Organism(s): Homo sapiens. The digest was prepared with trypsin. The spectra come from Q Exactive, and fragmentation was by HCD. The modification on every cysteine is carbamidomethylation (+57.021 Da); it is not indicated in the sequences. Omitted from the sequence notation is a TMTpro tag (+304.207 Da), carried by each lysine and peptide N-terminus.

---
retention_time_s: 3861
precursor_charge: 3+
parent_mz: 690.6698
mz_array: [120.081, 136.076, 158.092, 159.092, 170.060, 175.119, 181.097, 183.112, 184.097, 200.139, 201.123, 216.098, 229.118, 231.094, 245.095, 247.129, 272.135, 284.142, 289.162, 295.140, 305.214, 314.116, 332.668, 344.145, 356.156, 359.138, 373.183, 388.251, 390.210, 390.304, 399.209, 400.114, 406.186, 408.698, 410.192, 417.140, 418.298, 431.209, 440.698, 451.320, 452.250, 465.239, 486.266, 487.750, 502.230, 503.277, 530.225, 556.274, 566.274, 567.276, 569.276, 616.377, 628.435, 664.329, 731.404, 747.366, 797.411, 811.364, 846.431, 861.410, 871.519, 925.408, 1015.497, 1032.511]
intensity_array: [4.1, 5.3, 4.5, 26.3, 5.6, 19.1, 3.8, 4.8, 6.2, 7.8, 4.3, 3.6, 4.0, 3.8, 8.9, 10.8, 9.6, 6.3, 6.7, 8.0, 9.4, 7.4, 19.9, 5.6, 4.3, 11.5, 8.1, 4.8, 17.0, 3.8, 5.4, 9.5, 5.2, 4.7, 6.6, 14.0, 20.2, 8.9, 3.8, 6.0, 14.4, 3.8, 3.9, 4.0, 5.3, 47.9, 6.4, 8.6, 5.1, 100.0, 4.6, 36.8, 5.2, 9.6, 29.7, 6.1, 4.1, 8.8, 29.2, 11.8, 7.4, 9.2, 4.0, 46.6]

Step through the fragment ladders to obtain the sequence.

Charge 3+ and m/z 690.6698 put the neutral mass of the precursor at 2068.988 Da.

We read the y series from the C-terminus, starting from water plus a proton (19.018):
y1 175.119: +156.101 = R
y2 289.162: +114.043 = N
y3 390.210: +101.048 = T
y5 616.377: +226.167 = perhaps L/I + L/I
y6 731.404: +115.027 = D
y7 846.431: +115.027 = D
y8 1032.511: +186.080 = W
The whole peptide (MH+) lies 1037.48 above the last y ion, matching a stretch of undetermined residues

Take a proton (1.007) as the start and read the b series from the N-terminus:
b1 452.250: +451.243 = M(+15.99) with the terminal +304.21
b2 567.276: +115.026 = D
b3 664.329: +97.053 = P
b4 811.364: +147.035 = M(+15.99)
b5 925.408: +114.044 = N

The complement of y 1032.511 lies 113.08 from b 925.408: L/I

Putting the steps together: M[+15.9949]DPM[+15.9949]NLWDD[226.167 Da]TNR. This is not a full sequence. Mass does not tell L from I, so L stands for either.

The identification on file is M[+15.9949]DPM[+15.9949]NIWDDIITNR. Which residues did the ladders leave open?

II weighs 226.168, for the gap of 226.167.
Whole peptide: calculated 2068.988 Da, measured 2068.988.

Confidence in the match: near certain, 99%
Marked peaks: y1 = 175.119, y2 = 289.162, y3 = 390.210, y5 = 616.377, y6 = 731.404, y7 = 846.431, y8 = 1032.511, b1 = 452.250, b2 = 567.276, b3 = 664.329, b4 = 811.364, b5 = 925.408, y1-NH3 = 158.092, y2-NH3 = 272.135, y3-NH3 = 373.183, y4-NH3 = 486.266, b2-CH4SO = 503.277, b4-CH4SO = 747.366, b5-CH4SO = 861.410, internal DI-CO = 201.123, internal TN = 216.098, internal DI = 229.118, internal PM[+15.9949] = 245.095, internal DDI = 344.145, internal PM[+15.9949]N = 359.138, internal WDD = 417.140, internal IWDD = 530.225, imm(W) = 159.092, tag ion = 305.214